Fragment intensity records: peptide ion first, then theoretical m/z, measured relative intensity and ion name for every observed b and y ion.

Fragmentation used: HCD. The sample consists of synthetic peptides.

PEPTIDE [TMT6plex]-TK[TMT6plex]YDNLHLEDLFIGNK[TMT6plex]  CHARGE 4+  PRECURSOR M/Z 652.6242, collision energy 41
331.218, 20 "b1+";
376.276, 400 "y1+";
426.273, 10 "b3++";
444.255, 230 "b7+++";
481.950, 50 "b8+++";
483.787, 260 "b4++";
490.319, 140 "y2+";
524.964, 150 "b9+++";
540.808, 579 "b5++";
547.340, 769 "y3+";
563.307, 799 "b10+++";
597.350, 999 "b6++";
601.001, 30 "b11+++";
660.424, 300 "y4+";
665.880, 380 "b7++";
722.422, 70 "b8++";
764.440, 20 "y11++";
786.943, 50 "b9++";
807.493, 140 "y5+";
844.456, 280 "b10++";
920.577, 20 "y6+";
966.566, 30 "b4+";
1035.604, 20 "y7+";
1080.609, 50 "b5+";
1193.693, 70 "b6+"

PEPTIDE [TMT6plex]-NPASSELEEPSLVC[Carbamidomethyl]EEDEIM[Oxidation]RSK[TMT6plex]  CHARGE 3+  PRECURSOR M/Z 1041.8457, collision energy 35
310.208, 67 "y3++";
344.213, 999 "b1+";
376.276, 270 "y1+";
440.268, 27 "y5++";
441.266, 95 "b2+";
463.308, 162 "y2+";
504.789, 108 "y6++";
512.303, 270 "b3+";
599.335, 189 "b4+";
619.409, 40 "y3+";
626.824, 13 "y8++";
686.367, 162 "b5+";
815.410, 594 "b6+";
928.494, 324 "b7+";
969.479, 122 "y14++";
1008.571, 27 "y6+";
1034.000, 40 "y15++";
1057.536, 472 "b8+";
1098.522, 27 "y16++";
1186.579, 635 "b9+";
1283.632, 27 "b10+";
1370.664, 81 "b11+";
1381.683, 27 "y9+";
1390.662, 54 "y22++";
1483.748, 54 "b12+";
1541.714, 54 "y10+";
1582.816, 40 "b13+";
1640.782, 27 "y11+"

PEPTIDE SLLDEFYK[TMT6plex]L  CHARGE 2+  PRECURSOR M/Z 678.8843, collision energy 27
132.102, 20 "y1+";
201.123, 589 "b2+";
314.207, 190 "b3+";
429.234, 200 "b4+";
464.771, 30 "y5++";
489.360, 679 "y2+";
558.277, 150 "b5+";
578.826, 90 "y7++";
613.337, 150 "b8++";
652.423, 999 "y3+";
705.345, 90 "b6+";
799.492, 709 "y4+";
868.409, 30 "b7+";
928.534, 350 "y5+";
1043.561, 609 "y6+";
1156.645, 170 "y7+"